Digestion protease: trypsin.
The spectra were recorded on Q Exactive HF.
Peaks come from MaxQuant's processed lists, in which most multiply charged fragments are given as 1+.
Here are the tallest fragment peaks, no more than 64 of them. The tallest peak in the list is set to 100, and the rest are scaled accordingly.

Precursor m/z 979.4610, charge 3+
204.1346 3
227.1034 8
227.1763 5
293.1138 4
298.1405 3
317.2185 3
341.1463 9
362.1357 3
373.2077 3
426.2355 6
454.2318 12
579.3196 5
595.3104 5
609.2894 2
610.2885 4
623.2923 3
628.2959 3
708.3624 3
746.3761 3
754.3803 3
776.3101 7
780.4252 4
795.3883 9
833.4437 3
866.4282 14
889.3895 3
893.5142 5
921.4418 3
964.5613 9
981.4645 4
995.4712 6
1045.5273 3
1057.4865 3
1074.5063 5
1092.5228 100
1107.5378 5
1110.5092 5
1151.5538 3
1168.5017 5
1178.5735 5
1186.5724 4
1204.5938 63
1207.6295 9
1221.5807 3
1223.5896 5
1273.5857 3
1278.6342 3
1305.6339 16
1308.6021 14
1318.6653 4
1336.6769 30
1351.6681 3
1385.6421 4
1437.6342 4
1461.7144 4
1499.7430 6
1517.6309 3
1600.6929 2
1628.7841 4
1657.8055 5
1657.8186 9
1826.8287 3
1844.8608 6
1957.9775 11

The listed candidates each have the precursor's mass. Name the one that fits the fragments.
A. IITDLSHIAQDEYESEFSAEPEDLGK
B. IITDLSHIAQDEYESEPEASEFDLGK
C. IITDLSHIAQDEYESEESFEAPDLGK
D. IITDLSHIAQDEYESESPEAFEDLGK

Option B: IITDLSHIAQDEYESEPEASEFDLGK. b and y ions matched in the spectrum: 16 for A, 21 for B, 16 for C and 17 for D.

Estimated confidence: 99%
Assignments: y2 +GK at 204.1346, y3 +L at 317.2185, y5 +FD at 579.3196, y6 +E at 708.3624, y7 +S at 795.3883, y8 +A at 866.4282, y9 +E at 995.4712, y10 +P at 1092.5228, y11 +E at 1221.5807, y12 +S at 1308.6021, y13 +E at 1437.6342, y14 +Y at 1600.6929, b2 +II at 227.1763, b7 at 780.4252, b8 +I at 893.5142, b9 +A at 964.5613, b11 +QD at 1207.6295, b12 +E at 1336.6769, b13 +Y at 1499.7430, b14 +E at 1628.7841, b16 +SE at 1844.8608, y10-H2O at 1074.5063, b11-H2O^2 at 595.3104, b12-H2O at 1318.6653, b16-H2O at 1826.8287, internal EP at 227.1034, internal EY at 293.1138, internal PEA at 298.1405